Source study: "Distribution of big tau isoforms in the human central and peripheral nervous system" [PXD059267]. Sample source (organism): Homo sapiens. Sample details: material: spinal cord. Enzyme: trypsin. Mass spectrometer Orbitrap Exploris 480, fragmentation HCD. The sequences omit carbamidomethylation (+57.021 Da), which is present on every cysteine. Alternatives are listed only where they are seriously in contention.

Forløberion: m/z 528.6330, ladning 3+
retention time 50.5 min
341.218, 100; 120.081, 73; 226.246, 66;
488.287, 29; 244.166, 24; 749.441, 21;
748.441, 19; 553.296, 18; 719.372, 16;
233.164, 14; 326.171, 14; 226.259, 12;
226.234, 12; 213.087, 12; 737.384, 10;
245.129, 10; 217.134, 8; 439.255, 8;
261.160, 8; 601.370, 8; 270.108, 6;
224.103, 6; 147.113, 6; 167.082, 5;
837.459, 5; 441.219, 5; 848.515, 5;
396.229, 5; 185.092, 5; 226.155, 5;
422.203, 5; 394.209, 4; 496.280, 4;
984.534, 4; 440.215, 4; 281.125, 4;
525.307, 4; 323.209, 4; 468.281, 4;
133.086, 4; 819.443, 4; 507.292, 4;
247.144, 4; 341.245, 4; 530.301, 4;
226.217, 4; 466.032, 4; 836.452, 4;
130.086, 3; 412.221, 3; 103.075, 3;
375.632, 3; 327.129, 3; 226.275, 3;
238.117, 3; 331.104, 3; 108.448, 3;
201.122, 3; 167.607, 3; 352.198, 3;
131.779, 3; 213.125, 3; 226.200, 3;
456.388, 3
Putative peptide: PDLLGGPSVFIFPPK
Assignment confidence: 99%
Mods: none | Formula: C78H118N16O19 | Theoretical neutral mass: 1582.8759 Da | Share of listed intensity explained: 64% | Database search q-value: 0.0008 | Neutral mass: 1582.877 Da | Termini: one end was not made by the enzyme | Order not shown by the fragments: P1-D2, P7-S8
Fragment annotation:
* 341.22 = y(3)
* 120.08 = imm. F
* 488.29 = y(4)
* 244.17 = y(2)
* 748.44 = y(6)
* 553.30 = b(6)
* 719.37 = b(8)-18
* 233.16 = int(FI-28)
* 326.17 = b(3)
* 213.09 = b(2)
* 737.38 = b(8)
* 245.13 = int(FP)
* 217.13 = int(FP-28)
* 439.26 = b(4)
* 261.16 = int(FI)
* 601.37 = y(5)
* 147.11 = y(1)
* 185.09 = a(2)
* 226.16 = y(2)-18
* 496.28 = b(5)
* 525.31 = a(6)
* 323.21 = y(3)-18
* 468.28 = a(5)
* 507.29 = y(9)-18^2
* 247.14 = int(VF)
* 836.45 = b(9)
* 130.09 = y(1)-17